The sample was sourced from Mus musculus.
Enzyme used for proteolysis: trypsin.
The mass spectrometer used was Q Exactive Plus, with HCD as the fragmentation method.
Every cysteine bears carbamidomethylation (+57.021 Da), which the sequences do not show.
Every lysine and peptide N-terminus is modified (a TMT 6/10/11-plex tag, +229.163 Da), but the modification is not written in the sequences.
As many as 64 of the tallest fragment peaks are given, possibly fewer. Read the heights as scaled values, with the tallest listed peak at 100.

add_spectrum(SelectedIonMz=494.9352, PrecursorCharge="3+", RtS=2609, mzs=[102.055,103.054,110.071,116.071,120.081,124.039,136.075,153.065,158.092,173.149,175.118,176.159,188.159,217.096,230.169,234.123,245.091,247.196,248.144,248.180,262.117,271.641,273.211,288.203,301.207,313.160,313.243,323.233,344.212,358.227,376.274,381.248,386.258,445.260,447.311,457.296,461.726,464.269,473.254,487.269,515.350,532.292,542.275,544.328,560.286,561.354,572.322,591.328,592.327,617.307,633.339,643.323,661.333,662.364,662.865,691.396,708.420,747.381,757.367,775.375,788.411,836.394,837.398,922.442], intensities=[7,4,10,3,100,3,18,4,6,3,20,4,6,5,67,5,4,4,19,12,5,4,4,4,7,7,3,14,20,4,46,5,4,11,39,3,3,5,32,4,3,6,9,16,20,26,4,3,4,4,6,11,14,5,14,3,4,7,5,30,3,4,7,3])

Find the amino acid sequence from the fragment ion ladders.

For precursor m/z 494.9352 and charge 3+: neutral mass 1481.784 Da.

y series | from C-terminus | start H2O + H+ (19.018):
y1 376.274: +357.256 = K(+229.16)
y2 447.311: +71.037 = A
y3 561.354: +114.043 = N
y4 708.420: +147.066 = F
Going from the last y ion to the whole peptide (MH+): 774.37 = residues left unassigned

Reading from the N-terminal end, the b series starts at a proton (1.007):
b1 344.212: +343.205 = N with the terminal +229.16
b2 473.254: +129.042 = E
b3 560.286: +87.032 = S
b4 661.333: +101.047 = T
b5 775.375: +114.042 = N
b6 922.442: +147.067 = F
From: last b ion; to: whole peptide (MH+ - H2O); difference: 542.34 = residues left unassigned

The matched peptide is NESTNFNAK, calculated mass 1481.788 Da.

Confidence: 0.99
Peak annotations: {"E immonium": 102.06, "F immonium": 120.08, "cleaved tag": 230.17, "int. NF-CO": 234.12, "int. NF": 262.12, "b1": 344.21, "y1": 376.27, "a2": 445.26, "y2": 447.31, "b2": 473.25, "a3": 532.29, "b3-H2O": 542.28, "y3-NH3": 544.33, "b3": 560.29, "y3": 561.35, "a4": 633.34, "b4-H2O": 643.32, "b4": 661.33, "y4-NH3": 691.40, "y4": 708.42, "a5": 747.38, "b5-H2O": 757.37, "b5": 775.38, "b6": 922.44}